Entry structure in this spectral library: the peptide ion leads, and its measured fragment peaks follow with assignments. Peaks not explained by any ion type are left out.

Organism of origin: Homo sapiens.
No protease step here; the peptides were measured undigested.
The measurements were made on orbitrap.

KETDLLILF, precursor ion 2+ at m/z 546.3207
[86.097 1.000] <imm. L/I>
[120.081 0.252] <imm. F>
[166.086 0.371] <y1>
[199.181 0.044] <int. LL-CO>
[227.175 0.050] <int. LL>
[258.145 0.020] <b2>
[279.170 0.251] <y2>
[330.166 0.030] <int. TDL>
[443.250 0.055] <int. TDLL>
[474.221 0.033] <b4>
[569.296 0.029] <b5-H2O>
[587.303 0.136] <b5>
[672.394 0.053] <a6>
[682.378 0.071] <b6-H2O>
[700.388 0.578] <b6>
[785.477 0.111] <a7>
[795.463 0.070] <b7-H2O>
[813.472 0.691] <b7>
[926.558 0.122] <b8>
Certainty: secure, 99%